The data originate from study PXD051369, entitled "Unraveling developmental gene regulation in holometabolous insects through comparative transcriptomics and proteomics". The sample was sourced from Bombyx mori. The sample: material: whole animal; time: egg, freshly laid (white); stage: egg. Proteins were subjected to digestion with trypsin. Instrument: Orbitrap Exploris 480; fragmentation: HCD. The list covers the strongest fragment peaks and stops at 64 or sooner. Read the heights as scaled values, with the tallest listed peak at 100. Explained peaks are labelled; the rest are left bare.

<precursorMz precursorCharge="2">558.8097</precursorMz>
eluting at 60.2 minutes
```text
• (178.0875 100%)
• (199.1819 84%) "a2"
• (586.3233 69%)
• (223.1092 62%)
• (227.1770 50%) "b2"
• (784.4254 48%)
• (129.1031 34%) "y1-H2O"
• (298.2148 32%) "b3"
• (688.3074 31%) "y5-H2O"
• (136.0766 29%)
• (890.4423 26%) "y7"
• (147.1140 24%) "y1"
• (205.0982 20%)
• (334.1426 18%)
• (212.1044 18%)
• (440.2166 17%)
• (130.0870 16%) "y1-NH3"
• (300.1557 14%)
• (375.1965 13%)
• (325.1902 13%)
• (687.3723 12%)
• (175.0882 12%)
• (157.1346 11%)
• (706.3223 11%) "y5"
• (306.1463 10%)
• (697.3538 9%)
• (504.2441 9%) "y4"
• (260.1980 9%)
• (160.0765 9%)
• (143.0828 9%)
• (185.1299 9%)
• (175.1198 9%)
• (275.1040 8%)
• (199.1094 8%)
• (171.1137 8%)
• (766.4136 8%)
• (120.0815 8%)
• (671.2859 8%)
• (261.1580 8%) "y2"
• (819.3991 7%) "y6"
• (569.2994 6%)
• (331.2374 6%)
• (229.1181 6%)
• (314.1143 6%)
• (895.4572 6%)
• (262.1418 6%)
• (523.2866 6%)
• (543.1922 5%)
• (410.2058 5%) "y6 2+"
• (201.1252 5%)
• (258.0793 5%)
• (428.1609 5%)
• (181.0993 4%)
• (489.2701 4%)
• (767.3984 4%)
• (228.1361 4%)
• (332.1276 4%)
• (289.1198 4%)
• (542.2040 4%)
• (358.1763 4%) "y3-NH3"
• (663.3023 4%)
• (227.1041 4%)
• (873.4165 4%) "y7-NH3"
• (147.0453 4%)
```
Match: LIALW[+15.9949]ENNK (90%)
Molecular formula: C51H81N13O15
Bonds covered: 6 of 8
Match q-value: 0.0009
Precursor neutral mass: 1115.605 Da
Residues whose order the peaks leave open: E6-N7